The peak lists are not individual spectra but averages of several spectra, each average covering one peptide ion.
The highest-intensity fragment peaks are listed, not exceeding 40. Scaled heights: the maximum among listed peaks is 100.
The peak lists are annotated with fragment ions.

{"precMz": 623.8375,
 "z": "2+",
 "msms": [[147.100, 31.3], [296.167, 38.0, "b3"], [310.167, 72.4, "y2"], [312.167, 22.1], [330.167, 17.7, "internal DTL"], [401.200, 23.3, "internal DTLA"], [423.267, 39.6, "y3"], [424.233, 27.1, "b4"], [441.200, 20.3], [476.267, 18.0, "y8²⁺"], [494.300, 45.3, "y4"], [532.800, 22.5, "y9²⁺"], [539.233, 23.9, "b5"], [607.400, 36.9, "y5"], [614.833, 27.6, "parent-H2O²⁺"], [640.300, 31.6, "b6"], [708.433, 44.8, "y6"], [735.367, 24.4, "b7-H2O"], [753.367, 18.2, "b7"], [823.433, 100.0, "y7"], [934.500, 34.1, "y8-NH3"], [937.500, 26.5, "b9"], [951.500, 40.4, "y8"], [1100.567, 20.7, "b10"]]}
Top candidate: Q(-17.03)ALQDTLALYK
Assignment confidence: 99%
Monoisotopic mass: 1245.6605 Da; Intensity explained: 91%; Order not shown by the fragments: Q1-A2

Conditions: Sample origin: Rattus norvegicus. Method used for fragmentation: CID.